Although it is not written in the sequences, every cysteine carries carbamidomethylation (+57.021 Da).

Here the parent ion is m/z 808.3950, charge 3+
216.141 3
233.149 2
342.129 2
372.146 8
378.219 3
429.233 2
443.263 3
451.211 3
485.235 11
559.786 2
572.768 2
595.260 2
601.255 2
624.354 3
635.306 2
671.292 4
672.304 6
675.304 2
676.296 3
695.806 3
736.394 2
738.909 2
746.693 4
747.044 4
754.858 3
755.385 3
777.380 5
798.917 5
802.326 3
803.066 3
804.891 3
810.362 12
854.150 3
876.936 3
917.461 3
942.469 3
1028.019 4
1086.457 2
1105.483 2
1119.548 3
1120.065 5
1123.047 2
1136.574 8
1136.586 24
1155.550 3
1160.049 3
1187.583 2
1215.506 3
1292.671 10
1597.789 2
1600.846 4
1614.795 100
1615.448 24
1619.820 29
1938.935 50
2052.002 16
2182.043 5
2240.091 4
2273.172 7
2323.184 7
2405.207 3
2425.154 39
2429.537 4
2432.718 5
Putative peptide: NAGEIGEMK[hydroxyisobutyryl]DGVPEGTQLQAHR 0.40 or something unlisted 0.60
Peak assignments: 372.146: b4, 485.235: b5, 559.786: y10-18^2+, 624.354: y5, 671.292: b7, 746.693: y20^3+, 802.326: b8, 876.936: y15^2+, 1119.548: y20^2+, 1136.586: y10, 1292.671: y12, 1938.935: y17, 2052.002: y18

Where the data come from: The specimen is from Mus musculus. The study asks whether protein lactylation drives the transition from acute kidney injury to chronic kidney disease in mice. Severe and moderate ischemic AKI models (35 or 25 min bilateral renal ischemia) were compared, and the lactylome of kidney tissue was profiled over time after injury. Digestion protease: trypsin. Mass spectrometer used: timsTOF Pro. Multiply charged fragments may be listed at their singly charged m/z, since the data were charge-deconvoluted.